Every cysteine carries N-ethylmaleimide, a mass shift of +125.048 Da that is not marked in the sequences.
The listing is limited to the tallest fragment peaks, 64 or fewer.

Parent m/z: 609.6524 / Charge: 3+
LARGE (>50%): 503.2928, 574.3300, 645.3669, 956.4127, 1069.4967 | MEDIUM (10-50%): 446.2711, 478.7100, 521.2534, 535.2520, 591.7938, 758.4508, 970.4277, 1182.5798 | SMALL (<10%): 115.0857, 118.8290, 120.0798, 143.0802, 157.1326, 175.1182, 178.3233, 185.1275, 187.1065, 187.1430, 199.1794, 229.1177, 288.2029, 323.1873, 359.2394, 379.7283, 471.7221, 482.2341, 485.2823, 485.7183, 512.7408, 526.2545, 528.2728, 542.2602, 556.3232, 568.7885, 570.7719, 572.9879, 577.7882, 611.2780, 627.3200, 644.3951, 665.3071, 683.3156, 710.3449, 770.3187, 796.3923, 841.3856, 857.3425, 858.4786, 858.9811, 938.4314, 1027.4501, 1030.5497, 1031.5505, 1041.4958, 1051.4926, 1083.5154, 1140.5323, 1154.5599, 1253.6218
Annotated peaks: 175.1182 = y1, 288.2029 = y2, 359.2394 = y3, 446.2711 = y4, 503.2928 = y5, 574.3300 = y6, 645.3669 = y7, 323.1873 = y7(2+), 758.4508 = y8, 379.7283 = y8(2+), 187.1065 = b2, 482.2341 = b5, 611.2780 = b6, 710.3449 = b7, 841.3856 = b8, 956.4127 = b9, 478.7100 = b9(2+), 1069.4967 = b10, 535.2520 = b10(2+), 1182.5798 = b11, 591.7938 = b11(2+), 1253.6218 = b12, 485.2823 = y5-H2O, 556.3232 = y6-H2O, 1051.4926 = b10-H2O, 1041.4958 = a10, 115.0857 = internal-AA-CO, 143.0802 = internal-AA, 157.1326 = internal-LA-CO, 185.1275 = internal-LA, 229.1177 = internal-EV
Potential peptides: {"VSSAHEVMDLLAAGSALR": 0.99}
Modifications: none
Calculated mass: 1825.9356 Da
Backbone bonds with an ion: 14 of 17
Measured neutral mass: 1825.935 Da
Order not shown by the fragments: V1-S2, S3-H5

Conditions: Organisms in this study: Yarrowia lipolytica and Rhodotorula toruloides. Experimental condition: strain: IFO0880; material: cells; method: label-free data-dependent acquisition, Orbitrap Fusion Lumos. Digestion was done with trypsin. Ions fragmented via HCD.